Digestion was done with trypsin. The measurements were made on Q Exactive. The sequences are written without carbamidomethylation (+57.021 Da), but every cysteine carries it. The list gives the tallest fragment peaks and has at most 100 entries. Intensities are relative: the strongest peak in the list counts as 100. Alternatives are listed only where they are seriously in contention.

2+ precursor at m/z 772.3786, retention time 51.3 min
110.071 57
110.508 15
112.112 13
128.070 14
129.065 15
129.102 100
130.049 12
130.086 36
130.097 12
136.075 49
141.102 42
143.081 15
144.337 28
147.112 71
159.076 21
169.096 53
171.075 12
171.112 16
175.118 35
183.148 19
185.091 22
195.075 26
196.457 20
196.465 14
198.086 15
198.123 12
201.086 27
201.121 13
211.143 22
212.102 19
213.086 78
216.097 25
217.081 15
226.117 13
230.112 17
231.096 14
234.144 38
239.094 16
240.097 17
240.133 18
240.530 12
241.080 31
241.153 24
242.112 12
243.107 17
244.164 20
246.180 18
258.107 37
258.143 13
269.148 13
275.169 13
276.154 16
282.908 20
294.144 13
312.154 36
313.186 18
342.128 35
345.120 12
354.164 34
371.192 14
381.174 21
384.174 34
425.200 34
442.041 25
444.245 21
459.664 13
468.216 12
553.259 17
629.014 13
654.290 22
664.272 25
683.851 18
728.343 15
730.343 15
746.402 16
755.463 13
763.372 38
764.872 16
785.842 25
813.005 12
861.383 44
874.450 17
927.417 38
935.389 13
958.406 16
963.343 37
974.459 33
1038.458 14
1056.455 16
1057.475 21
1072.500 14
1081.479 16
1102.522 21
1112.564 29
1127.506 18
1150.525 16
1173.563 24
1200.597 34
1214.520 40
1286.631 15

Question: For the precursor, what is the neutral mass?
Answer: It comes to 1542.743 Da, via (m/z − 1.00728) × 2.

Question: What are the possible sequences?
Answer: {"QELAQLMNSTGSHK": "high, 99%"}

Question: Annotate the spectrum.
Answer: y1 = 147.112; y7 = 730.343; y8 = 861.383; y9 = 974.459; y10 = 1102.522; y12 = 1286.631; b2 = 258.107; b3 = 371.192; y1-H2O = 129.102; y1-NH3 = 130.086; b2-H2O = 240.097; b2-NH3 = 241.080; b3-NH3 = 354.164; b4-NH3 = 425.200; b5-NH3 = 553.259; a2 = 230.112; prec-H2O++ = 763.372; int(LAQ) = 313.186; imm(H) = 110.071